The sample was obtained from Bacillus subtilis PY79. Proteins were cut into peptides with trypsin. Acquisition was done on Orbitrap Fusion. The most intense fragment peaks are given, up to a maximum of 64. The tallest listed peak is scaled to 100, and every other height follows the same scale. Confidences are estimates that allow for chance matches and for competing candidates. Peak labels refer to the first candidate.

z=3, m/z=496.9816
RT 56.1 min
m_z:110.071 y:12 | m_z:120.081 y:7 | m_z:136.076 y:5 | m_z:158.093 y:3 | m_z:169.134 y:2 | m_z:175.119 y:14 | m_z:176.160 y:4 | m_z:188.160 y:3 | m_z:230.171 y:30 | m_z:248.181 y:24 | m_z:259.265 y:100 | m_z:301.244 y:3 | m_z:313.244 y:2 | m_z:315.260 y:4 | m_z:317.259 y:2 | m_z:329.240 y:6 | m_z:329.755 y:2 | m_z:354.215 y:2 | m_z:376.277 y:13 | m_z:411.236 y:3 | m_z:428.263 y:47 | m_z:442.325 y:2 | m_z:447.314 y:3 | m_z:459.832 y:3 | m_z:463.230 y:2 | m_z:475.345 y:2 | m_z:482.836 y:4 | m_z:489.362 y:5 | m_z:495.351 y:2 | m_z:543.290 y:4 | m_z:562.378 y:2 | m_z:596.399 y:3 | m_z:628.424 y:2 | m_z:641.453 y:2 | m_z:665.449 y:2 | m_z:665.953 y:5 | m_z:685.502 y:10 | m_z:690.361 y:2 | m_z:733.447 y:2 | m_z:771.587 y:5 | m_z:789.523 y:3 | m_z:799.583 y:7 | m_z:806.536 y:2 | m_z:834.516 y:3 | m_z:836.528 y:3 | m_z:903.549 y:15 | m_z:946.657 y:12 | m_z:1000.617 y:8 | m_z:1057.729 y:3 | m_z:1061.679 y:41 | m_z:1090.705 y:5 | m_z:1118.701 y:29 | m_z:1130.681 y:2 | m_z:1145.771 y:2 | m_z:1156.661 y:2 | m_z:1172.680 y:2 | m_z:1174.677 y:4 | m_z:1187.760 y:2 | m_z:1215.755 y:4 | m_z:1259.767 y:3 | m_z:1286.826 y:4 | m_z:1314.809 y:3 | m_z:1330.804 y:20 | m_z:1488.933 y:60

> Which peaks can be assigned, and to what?
175.12 is y1 +R; 428.26 is y4 +GPV; 543.29 is y5 +N(+0.98); 690.36 is y6 +F; 329.24 is b1 +(+229.16)-V; 799.58 is b3 +K(+229.16)L; 946.66 is b4 +F; 1061.68 is b5 +N(+0.98); 1118.70 is b6 +G; 1215.76 is b7 +P; 158.09 is y1-NH3; 354.22 is y3-NH3; 411.24 is y4-NH3; 301.24 is a1; 771.59 is a3; 1090.71 is a6; 1187.76 is a7; 1488.93 is p; 733.45 is internal-K(+229.16)LFN(+0.98); 120.08 is immonium F; 230.17 is tag ion

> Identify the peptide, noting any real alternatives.
(+229.16)-VK(+229.16)LFN(+0.98)GPVR (confident, 98%)

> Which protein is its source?
Uncharacterized protein YvlB (yvlB, O34628), residues 190 to 198.

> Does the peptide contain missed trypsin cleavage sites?
1; cleavage was missed after K2.

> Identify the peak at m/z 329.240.
The peak at m/z 329.240 belongs to b1, i.e. the first residue (V), charge 1+.

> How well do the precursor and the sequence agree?
Using the theoretical m/z of 496.9816, one obtains an error of 0.0 ppm.